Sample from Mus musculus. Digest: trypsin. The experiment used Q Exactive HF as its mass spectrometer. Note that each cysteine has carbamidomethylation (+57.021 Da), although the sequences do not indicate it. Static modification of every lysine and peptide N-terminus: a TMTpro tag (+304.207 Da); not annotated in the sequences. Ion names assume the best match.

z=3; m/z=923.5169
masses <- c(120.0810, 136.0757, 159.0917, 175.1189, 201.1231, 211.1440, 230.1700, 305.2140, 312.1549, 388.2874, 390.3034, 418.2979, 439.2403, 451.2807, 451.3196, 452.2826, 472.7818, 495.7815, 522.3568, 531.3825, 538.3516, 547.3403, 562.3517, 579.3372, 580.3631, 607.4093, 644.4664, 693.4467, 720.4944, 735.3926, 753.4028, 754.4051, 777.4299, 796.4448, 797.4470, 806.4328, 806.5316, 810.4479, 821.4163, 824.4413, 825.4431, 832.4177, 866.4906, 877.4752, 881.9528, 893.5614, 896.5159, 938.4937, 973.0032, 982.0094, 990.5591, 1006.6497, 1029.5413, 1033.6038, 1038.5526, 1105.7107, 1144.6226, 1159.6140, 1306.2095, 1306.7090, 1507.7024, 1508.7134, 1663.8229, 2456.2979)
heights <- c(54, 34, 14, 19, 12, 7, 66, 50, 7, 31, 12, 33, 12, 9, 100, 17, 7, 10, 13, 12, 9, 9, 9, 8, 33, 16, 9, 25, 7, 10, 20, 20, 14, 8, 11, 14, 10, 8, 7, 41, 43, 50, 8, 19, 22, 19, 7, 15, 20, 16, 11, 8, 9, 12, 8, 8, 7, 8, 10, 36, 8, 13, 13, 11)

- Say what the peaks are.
  tag ion: 305.2140
a1: 390.3034
b1: 418.2979
y1: 451.3196
b2: 547.3403
y2-H2O: 562.3517
y2: 580.3631
y3: 693.4467
b4: 777.4299
y4: 806.5316
b11++: 832.4177
b12++: 881.9528
y5: 893.5614
b13++: 938.4937
b14-H2O++: 973.0032
b14++: 982.0094
y6: 1006.6497
b15-H2O++: 1029.5413
b15++: 1038.5526
y7: 1105.7107
b7-NH3: 1144.6226
b17++: 1159.6140
b11: 1663.8229

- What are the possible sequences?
  * IETELRDICNDVLSLLEK: 0.99

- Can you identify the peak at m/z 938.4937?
  The signal at m/z 938.4937 corresponds to b13++, namely the first 13 residues (IETELRDICNDVL), charge 2+.

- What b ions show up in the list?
  b1, b2, b4, b11, b12, b13, b14, b15 and b17.